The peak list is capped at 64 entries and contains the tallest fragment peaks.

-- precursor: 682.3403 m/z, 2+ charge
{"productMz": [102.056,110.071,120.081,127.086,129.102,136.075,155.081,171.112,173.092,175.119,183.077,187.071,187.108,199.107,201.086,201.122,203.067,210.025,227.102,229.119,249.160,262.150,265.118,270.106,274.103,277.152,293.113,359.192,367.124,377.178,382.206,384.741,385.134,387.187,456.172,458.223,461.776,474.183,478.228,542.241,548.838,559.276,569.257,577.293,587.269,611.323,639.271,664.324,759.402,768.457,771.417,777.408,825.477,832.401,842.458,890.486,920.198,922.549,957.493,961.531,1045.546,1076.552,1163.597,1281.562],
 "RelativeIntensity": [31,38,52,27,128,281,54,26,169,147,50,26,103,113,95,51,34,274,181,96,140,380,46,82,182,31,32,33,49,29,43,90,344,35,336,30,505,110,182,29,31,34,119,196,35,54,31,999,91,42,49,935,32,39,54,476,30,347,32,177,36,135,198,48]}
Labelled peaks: 102.056 (a1), 173.092 (a2), 175.119 (y1), 183.077 (b2-H2O), 187.071 (int. DA), 187.108 (int. SV), 201.086 (b2), 201.122 (int. LS), 203.067 (int. SD), 262.150 (y2), 270.106 (b3-H2O), 274.103 (int. ASD), 377.178 (y3), 385.134 (b4-H2O), 387.187 (int. SDAL), 456.172 (b5-H2O), 474.183 (b5), 478.228 (y4), 559.276 (y5-H2O), 569.257 (b6-H2O), 577.293 (y5), 587.269 (b6), 664.324 (y6), 759.402 (y7-H2O), 777.408 (y7), 890.486 (y8), 961.531 (y9), 1076.552 (y10), 1163.597 (y11)
Candidate peptides:
1. EASDALLSVTDSR | 0.99
Formula: C55H94N16O24 | Calculated mass: 1362.6627 Da | Matched intensity: 65% | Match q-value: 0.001 | From protein: Uncharacterized protein (RAM_00165, A0A9R0NQ29) | Location: 96-108 | Taxon: Amycolatopsis mediterranei | Specificity: one end was not made by the enzyme | Residues whose order the peaks leave open: E1-A2

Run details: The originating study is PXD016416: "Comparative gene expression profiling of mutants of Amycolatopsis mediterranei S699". Origin (species): Amycolatopsis mediterranei S699. Sample details: material: cells. Proteins were subjected to digestion with trypsin. Data were collected on Q Exactive.